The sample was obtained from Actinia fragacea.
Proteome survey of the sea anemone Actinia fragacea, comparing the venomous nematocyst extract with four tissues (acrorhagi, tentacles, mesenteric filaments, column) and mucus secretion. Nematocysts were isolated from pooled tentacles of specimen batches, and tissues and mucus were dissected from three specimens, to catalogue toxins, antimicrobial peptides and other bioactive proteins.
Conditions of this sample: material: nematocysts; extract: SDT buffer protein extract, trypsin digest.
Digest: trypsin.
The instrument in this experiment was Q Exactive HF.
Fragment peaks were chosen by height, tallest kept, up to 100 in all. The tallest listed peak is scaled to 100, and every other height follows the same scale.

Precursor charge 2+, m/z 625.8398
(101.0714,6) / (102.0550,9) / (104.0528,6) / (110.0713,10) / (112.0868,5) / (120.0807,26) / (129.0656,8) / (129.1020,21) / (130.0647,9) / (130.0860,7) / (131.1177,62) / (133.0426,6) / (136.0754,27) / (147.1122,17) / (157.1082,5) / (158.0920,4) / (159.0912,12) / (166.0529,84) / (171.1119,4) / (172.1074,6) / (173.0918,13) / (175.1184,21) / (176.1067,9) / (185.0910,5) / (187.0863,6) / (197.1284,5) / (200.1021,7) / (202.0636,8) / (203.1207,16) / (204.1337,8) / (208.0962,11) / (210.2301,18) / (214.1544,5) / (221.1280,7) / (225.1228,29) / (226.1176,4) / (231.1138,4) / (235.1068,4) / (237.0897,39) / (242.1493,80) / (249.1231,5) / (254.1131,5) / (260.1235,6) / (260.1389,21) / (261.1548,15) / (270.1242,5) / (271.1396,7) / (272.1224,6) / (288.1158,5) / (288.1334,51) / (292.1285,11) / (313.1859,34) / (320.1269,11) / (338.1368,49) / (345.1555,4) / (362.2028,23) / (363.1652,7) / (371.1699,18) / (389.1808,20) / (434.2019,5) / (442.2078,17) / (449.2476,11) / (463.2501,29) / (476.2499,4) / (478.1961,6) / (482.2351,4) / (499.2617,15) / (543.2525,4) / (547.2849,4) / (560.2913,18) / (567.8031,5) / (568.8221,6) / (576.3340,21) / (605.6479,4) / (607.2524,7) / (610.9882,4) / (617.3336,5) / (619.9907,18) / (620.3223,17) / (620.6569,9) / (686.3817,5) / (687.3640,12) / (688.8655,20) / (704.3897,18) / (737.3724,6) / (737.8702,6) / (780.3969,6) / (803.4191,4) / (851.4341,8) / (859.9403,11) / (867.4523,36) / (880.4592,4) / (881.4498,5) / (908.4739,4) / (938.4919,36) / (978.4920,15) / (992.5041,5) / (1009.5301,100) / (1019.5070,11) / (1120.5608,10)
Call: LQAAYQLTTGGK
ID confidence: near certain, 99%
Theoretical neutral mass: 1249.6667 Da
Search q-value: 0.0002
From protein: Coatomer subunit alpha (LOC116294130, A0A6P8HXX5)
Marked peaks: immonium Q 101.0714; y1-H2O 129.1020; y1-NH3 130.0860; immonium Y 136.0754; y1 147.1122; y2 204.1337; a2 214.1544; b2-NH3 225.1228; b2 242.1493; int(TTG) 260.1235; y3 261.1548; int(QAA) 271.1396; b3 313.1859; y4 362.2028; int(AYQ) 363.1652; int(QAAY) 434.2019; y5 463.2501; int(AYQL) 476.2499; b5 547.2849; y11-H2O²⁺ 560.2913; y6 576.3340; y7-H2O 686.3817; y7-NH3 687.3640; y7 704.3897; y8 867.4523; y9 938.4919; y10-NH3 992.5041; y10 1009.5301; y11-NH3 1120.5608
Probably co-isolated: RNLDIERPTYTNLNR, charge 3, m/z 625.67; its peaks: y1 175.1184; b4 499.2617; y5 617.3336; y6 780.3969; y7 881.4498; y8 978.4920